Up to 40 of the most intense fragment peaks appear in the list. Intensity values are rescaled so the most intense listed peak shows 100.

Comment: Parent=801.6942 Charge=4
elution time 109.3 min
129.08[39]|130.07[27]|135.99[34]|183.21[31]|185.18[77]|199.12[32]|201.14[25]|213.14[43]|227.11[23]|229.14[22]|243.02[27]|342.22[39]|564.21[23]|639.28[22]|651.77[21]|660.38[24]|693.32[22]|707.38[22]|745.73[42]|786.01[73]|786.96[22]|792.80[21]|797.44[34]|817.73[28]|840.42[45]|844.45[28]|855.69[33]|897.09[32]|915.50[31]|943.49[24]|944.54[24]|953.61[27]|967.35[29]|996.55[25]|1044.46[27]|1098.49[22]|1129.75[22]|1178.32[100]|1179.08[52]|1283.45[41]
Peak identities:
996.55  y9
915.50  y16 2+
1129.75  y20 2+
1178.32  y21 2+ +P
786.01  y21 3+
1283.45  y23 2+ +PI
213.14  b2 +LV
342.22  b3 +E
639.28  b6 +LLA
129.08  y1-H2O
243.02  y2-NH3
185.18  a2
797.44  precursor-H2O 4+
Proposed sequence: LVELLAPIPVTLDKEAWGFDHGSWGVLIK (probable, 90%)
Monoisotopic mass: 3202.7431 Da
Mass error: +1.4 ppm
Cleavages seen: 7 of 28

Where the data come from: Cleaved with trypsin. Instrument and fragmentation method: Orbitrap Fusion, HCD. Fragments were measured at unit resolution, so match them within 0.5 m/z.